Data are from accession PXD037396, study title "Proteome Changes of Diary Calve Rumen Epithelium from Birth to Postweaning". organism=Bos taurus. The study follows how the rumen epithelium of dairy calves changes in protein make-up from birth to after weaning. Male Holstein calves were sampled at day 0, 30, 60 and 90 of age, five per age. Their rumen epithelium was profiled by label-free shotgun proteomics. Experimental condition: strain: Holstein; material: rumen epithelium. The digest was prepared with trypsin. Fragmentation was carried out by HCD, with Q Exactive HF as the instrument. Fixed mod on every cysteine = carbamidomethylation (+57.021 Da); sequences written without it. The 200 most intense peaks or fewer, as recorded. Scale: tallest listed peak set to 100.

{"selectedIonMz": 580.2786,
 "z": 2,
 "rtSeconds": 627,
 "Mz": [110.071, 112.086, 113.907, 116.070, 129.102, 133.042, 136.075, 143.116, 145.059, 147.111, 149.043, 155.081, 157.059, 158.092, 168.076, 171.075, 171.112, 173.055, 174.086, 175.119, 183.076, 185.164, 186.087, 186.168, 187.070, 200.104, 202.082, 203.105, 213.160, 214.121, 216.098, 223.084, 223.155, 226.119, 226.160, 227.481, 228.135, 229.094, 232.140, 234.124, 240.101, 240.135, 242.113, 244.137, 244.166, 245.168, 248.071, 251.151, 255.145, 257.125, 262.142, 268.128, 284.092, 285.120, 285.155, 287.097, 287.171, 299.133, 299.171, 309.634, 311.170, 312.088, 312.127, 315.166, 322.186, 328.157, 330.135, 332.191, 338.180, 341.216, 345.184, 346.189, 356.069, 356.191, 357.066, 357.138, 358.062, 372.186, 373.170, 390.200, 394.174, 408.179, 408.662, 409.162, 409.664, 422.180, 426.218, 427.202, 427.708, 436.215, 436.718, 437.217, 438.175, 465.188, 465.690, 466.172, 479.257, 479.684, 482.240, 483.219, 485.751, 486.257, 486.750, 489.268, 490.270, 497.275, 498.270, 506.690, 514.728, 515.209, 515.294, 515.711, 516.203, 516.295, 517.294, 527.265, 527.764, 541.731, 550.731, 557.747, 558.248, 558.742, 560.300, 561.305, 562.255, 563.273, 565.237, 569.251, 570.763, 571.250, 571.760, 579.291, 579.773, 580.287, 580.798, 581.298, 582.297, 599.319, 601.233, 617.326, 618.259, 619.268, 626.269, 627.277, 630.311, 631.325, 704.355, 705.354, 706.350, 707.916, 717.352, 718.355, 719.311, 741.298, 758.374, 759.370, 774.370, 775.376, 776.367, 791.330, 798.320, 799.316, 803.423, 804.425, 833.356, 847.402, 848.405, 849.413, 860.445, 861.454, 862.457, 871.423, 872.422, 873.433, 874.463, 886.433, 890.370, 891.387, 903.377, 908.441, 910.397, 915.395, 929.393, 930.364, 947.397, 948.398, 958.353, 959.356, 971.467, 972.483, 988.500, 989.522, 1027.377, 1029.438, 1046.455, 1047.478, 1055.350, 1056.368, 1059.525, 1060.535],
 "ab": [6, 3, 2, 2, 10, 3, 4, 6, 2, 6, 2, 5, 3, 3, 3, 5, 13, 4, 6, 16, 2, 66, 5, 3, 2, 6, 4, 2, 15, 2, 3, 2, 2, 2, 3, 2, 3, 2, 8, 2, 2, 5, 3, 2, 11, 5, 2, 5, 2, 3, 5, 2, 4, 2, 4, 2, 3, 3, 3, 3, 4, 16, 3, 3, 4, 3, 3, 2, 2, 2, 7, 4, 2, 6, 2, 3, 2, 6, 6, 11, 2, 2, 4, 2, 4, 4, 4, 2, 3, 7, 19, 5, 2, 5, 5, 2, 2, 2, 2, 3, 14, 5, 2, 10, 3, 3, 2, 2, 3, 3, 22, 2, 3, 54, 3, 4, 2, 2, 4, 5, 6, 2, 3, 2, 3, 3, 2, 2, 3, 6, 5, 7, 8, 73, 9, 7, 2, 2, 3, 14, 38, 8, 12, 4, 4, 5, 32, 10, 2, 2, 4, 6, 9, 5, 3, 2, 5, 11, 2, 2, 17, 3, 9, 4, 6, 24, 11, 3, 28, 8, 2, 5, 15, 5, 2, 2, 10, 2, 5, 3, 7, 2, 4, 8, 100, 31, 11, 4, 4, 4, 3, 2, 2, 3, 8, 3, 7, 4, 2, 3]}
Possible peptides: {"LVGGNTPCEGR": "99%"}
PTMs: only the fixed ones | Chemical formula: C46H78N16O17S | Precursor mass error: -2.2 ppm | From protein: Scavenger receptor cysteine-rich type 1 protein M130 (CD163, P85521)
Peak assignments: 112.09 R-NH3 immonium; 133.04 C(cam) immonium; 158.09 y1-NH3; 175.12 y1; 185.16 a2; 186.17 a2 iso1; 213.16 b2; 229.09 internal GGN; 232.14 y2; 309.63 y5++; 408.18 y7-H2O++; 408.66 y7-NH3++; 409.16 y7-NH3++ iso1; 465.69 y9-NH3++; 514.73 y10-H2O++; 571.76 p-NH3++; 601.23 y5-NH3; 618.26 y5; 619.27 y5 iso1; 719.31 y6; 833.36 y7; 890.37 y8; 910.40 b9-H2O; 929.39 y9-H2O; 930.36 y9-NH3; 947.40 y9; 948.40 y9 iso1; 1029.44 y10-NH3; 1046.46 y10